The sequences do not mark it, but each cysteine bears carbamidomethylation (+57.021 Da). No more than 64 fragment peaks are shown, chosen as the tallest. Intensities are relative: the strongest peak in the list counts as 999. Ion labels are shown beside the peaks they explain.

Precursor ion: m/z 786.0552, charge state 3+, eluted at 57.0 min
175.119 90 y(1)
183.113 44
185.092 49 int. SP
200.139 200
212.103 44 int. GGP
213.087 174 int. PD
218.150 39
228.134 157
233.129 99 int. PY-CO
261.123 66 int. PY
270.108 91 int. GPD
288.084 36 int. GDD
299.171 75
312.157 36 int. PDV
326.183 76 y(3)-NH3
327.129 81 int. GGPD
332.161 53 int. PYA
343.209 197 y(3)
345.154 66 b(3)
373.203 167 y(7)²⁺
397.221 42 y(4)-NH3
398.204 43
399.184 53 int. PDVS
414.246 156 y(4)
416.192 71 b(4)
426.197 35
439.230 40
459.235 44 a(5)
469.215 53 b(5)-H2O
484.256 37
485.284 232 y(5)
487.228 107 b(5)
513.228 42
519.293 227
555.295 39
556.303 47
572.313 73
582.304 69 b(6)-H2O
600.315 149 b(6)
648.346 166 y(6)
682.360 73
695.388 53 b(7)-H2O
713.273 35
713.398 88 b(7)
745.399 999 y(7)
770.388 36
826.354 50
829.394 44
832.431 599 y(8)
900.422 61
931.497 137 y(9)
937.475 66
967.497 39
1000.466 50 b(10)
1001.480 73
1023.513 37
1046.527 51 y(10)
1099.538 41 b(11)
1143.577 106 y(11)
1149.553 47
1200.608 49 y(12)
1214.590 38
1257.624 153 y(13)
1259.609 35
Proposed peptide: TGWAALLGDDVGGPDVSPYAAPAR
Confidence: 0.99
Next best: none close
PTMs: none
Formula: C105H158N28O34
Theoretical neutral mass: 2355.1495 Da
Error: -2.4 ppm
Bonds covered: 18 of 23
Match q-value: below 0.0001
Neutral mass: 2355.144 Da
Order not shown by the fragments: T1-W3, G8-D10, P22-A23

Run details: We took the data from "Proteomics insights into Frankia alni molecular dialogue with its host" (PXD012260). Sample: Frankia alni ACN14a. The sample: strain: ACN14a. Peptides were produced with trypsin as the protease. Instrument | Q Exactive.